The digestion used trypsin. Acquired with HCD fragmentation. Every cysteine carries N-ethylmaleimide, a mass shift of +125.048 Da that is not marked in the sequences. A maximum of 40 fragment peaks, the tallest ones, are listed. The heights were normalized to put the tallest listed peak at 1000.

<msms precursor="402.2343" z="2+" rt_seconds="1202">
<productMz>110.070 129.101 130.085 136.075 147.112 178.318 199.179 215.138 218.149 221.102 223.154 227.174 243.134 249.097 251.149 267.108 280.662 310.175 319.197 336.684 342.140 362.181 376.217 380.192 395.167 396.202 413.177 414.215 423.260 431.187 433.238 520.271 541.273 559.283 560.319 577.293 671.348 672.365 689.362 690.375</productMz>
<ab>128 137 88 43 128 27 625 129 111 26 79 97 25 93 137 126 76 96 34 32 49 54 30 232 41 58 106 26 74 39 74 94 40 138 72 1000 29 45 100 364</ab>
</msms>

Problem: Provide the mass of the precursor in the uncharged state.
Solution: The m/z less the proton mass (1.00728), all multiplied by 2, is 802.454 Da.

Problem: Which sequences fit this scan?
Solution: LLGSGGTAK
Confidence: 0.99

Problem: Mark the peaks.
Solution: 129.101: y1-H2O+, 130.085: y1-NH3+, 147.112: y1+, 199.179: a2+, 218.149: y2+, 227.174: b2+, 319.197: y3+, 336.684: y8-H2O++, 376.217: y4+, 433.238: y5+, 520.271: y6+, 559.283: y7-H2O+, 577.293: y7+, 672.365: y8-H2O+, 690.375: y8+

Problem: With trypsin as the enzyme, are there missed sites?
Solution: No missed sites.

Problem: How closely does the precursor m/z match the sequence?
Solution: The calculated m/z equals 402.2347; accordingly, the error equals -1.0 ppm.

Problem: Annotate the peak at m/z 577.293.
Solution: m/z 577.293 represents y7+, namely the last 7 residues (GSGGTAK), charge 1+.